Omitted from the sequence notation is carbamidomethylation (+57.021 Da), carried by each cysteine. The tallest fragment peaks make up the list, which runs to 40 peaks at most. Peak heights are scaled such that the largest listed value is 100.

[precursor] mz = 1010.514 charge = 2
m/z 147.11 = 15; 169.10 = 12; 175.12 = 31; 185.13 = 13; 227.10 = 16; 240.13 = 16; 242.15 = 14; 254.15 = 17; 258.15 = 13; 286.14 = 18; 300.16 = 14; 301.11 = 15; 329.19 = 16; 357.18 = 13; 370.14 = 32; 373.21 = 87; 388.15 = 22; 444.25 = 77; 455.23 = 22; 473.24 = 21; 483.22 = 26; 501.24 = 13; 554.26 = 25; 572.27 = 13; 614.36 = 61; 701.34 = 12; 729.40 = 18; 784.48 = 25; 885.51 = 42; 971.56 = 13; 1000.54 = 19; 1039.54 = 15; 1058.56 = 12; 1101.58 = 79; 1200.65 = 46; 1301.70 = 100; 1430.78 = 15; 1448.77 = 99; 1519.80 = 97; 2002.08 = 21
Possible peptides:
#1 AGDGSIAFTVTDTGIGIAPEK, 99%
PTMs: none
Calculated monoisotopic mass: 2019.0161 Da
Bonds covered: 13 of 20
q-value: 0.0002
Observed mass: 2019.013 Da
Residues whose order the peaks leave open: A1-G4, T13-I15, G16-I17, P19-E20
Fragment matches:
147.11 → y1
169.10 → AP internal
185.13 → IA internal
227.10 → PE internal
242.15 → GIA internal
258.15 → y2-H2O
301.11 → b4
329.19 → GSIA internal
370.14 → b5-H2O
373.21 → y3
388.15 → b5
444.25 → y4
473.24 → a6
483.22 → b6-H2O
501.24 → b6
554.26 → b7-H2O
572.27 → b7
614.36 → y6
885.51 → y9
1000.54 → y10
1101.58 → y11
1200.65 → y12
1301.70 → y13
1430.78 → y14-H2O
1448.77 → y14
1519.80 → y15

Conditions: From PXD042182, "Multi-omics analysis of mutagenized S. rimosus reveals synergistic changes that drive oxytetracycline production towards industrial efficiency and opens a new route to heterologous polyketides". The material is from Streptomyces rimosus subsp. rimosus. Conditions of this sample: material: cells. Peptides were produced with trypsin as the protease. Measured on Q Exactive HF. Fragments with a clear isotope pattern were recalculated as singly charged ions.